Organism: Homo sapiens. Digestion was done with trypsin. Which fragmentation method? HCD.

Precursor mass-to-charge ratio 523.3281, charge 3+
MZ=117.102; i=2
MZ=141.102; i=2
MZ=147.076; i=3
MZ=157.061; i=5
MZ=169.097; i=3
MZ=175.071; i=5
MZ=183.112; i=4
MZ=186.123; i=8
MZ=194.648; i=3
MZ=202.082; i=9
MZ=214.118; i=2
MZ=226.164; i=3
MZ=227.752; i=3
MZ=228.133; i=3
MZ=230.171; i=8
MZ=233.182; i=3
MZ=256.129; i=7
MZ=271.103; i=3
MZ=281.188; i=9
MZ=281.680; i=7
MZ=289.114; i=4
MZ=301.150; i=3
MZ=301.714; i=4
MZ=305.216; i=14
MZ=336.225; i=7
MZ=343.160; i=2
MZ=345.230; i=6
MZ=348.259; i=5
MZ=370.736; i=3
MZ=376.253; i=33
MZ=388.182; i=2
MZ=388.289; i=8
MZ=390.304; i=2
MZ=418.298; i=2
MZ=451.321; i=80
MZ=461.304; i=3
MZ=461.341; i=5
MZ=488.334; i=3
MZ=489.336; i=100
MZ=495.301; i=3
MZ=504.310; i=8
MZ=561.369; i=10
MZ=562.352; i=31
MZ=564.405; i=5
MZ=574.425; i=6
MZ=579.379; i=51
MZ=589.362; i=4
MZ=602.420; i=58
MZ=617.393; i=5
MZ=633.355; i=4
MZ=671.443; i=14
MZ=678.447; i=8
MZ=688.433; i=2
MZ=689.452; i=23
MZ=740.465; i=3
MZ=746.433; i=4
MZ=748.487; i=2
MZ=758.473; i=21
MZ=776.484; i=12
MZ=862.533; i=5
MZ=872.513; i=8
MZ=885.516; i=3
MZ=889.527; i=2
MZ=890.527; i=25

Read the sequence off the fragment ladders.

Precursor m/z 523.3281 at 3+ works out to 1566.962 Da neutral mass.

Reading the y ions from the C-terminus, with water plus a proton (19.018) as the start:
y1 451.321: +432.303 = K(+304.21)
y2 579.379: +128.058 = Q
y3 678.447: +99.068 = V
Subtracting the last y ion from MH+: 889.52 = an unresolved gap

b fragments, read from the N-terminus, starting with one proton (1.007):
b1 376.253: +375.246 = A with the terminal +304.21
b2 489.336: +113.083 = L/I
b3 602.420: +113.084 = L/I
b4 689.452: +87.032 = S
b5 776.484: +87.032 = S
b6 890.527: +114.043 = N
MH+ - H2O - last b ion: 659.43 = an unresolved gap

The matched peptide reads (+304.21)-ALISSNVQK(+304.21) and has a calculated mass of 1566.959 Da. The mass differences alone cannot distinguish L from I.

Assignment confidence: high, 99%
Assignments:
489.336 b2
451.321 y1
602.420 b3
579.379 y2
376.253 b1
562.352 y2-NH3
890.527 b6
689.452 b4
758.473 b5-H2O
671.443 b4-H2O
305.216 tag ion
776.484 b5
561.369 y2-H2O
202.082 internal SN
872.513 b6-H2O
186.123 internal NV-CO
678.447 y3
281.680 y2-NH3++
574.425 a3
175.071 internal SS
348.259 a1
862.533 a6
461.341 a2
157.061 internal SS-H2O
289.114 internal SSN
226.164 y1++
228.133 internal VQ
271.103 internal SSN-H2O
301.150 internal SNV
147.076 internal SS-CO
748.487 a5
388.182 internal SSNV
214.118 internal NV